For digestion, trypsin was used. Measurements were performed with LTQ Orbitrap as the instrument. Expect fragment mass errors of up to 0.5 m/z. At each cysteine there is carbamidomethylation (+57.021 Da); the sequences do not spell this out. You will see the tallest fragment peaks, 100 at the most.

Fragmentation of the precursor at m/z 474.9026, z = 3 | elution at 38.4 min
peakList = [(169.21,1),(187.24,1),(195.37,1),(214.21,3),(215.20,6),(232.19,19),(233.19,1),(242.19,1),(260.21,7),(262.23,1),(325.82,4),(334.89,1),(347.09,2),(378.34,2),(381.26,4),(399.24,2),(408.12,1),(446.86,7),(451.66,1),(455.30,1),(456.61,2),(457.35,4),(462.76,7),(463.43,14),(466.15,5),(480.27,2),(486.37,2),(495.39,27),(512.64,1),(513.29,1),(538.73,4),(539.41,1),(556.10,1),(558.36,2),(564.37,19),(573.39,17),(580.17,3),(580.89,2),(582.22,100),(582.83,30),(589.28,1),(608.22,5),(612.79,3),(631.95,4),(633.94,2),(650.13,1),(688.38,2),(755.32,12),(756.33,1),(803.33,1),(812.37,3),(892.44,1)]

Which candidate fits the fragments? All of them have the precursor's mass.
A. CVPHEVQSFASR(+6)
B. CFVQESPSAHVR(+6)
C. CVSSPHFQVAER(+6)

Best fit: C

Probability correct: 99%
Assigned peaks:
y10(2+): 582.22
y8(2+): 495.39
a2: 232.19
y10-H2O(2+): 573.39
y6: 755.32
b2: 260.21
y7(2+): 446.86
y5: 608.22
y3: 381.26
y11(2+): 631.95
y9(2+): 538.73
b11-H2O(2+): 612.79
y8-H2O(2+): 486.37
b7-H2O(2+): 399.24
y4: 480.27
y6+i: 756.33